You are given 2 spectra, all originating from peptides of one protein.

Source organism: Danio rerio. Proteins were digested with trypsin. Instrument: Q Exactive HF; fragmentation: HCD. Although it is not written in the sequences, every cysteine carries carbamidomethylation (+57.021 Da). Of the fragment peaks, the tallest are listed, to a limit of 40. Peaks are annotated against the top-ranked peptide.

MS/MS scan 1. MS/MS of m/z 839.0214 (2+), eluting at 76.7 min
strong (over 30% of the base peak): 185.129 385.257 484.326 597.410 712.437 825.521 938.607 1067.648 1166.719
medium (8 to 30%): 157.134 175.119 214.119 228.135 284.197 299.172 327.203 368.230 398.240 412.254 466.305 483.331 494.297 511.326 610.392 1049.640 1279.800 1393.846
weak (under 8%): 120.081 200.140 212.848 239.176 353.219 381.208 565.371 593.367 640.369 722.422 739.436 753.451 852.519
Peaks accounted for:
175.119	y1 +R
385.257	y3 +PL
484.326	y4 +V
597.410	y5 +I
712.437	y6 +D
825.521	y7 +L
938.607	y8 +L
1067.648	y9 +E
1166.719	y10 +V
1279.800	y11 +L
1393.846	y12 +N
185.129	b2 +AL
284.197	b3 +V
398.240	b4 +N
511.326	b5 +L
610.392	b6 +V
739.436	b7 +E
852.519	b8 +L
368.230	y3-NH3
1049.640	y9-H2O
494.297	b5-NH3
593.367	b6-NH3
157.134	a2
483.331	a5
200.140	internal NL-CO
214.119	internal VN
228.135	internal NL
327.203	internal LVN
Best candidate: ALVNLVELLDIVPLR
Conf.: high

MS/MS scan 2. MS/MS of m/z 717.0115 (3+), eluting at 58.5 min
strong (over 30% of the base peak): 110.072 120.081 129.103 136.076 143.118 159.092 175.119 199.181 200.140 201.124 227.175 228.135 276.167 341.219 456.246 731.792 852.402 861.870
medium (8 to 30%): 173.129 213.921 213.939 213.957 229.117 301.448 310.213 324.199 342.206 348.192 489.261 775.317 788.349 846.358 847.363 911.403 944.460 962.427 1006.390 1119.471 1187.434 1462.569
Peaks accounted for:
175.119	y1 +R
276.167	y2 +T
775.317	y6
846.358	y7 +A
1006.390	y8 +C
1119.471	y9 +L
1462.569	y13
731.792	y13²⁺
788.349	y14²⁺ +I
861.870	y15²⁺ +F
911.403	y16²⁺ +V
227.175	b2 +II
310.213	b3-H2O
199.181	a2
173.129	internal TV-CO
201.124	internal TV
228.135	internal IGG
229.117	internal DL
348.192	internal TVF
110.072	imm. H
120.081	imm. F
847.363	y7 isotope
Best candidate: IITVFIGGNDLCAHCSDTR
Conf.: high

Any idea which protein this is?
Phospholipase B1, membrane-associated isoform X1 (plb1, A0AC58HRP9).

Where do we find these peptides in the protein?
IITVFIGGNDLCAHCSDTR (451-469), ALVNLVELLDIVPLR (494-508).

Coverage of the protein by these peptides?
In residues: 34 of 1080, or 3%.